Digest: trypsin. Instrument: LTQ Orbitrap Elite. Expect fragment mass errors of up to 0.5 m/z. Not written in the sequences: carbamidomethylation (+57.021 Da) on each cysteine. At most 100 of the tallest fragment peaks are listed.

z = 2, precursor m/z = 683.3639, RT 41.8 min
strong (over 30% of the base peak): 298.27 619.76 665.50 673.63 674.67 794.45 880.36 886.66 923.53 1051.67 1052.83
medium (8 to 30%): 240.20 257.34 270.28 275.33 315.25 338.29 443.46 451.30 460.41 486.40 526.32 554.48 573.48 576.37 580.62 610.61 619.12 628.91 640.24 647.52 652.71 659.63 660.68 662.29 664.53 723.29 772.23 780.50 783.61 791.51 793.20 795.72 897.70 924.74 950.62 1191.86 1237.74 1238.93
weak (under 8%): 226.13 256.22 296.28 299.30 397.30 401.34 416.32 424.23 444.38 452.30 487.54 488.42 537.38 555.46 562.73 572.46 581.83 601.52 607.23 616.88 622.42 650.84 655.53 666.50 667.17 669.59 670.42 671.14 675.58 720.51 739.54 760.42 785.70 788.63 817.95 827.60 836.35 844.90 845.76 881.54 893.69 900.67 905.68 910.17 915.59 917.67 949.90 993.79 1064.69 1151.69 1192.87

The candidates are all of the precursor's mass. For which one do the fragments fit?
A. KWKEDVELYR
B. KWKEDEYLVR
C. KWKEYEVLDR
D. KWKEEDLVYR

The answer is A.

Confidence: 0.99
Fragment matches: 298.27 = b(2)-NH3 | 315.25 = b(2) | 338.29 = y(2) | 443.46 = b(3) | 444.38 = b(3) iso1 | 451.30 = y(3) | 452.30 = y(3) iso1 | 526.32 = y(8) 2+ | 554.48 = b(4)-H2O | 572.46 = b(4) | 619.76 = y(9) 2+ | 670.42 = b(5)-NH3 | 674.67 = prec-H2O 2+ | 794.45 = y(6) | 915.59 = b(7) | 923.53 = y(7) | 1051.67 = y(8) | 1052.83 = y(8) iso1 | 1237.74 = y(9) | 1238.93 = y(9) iso1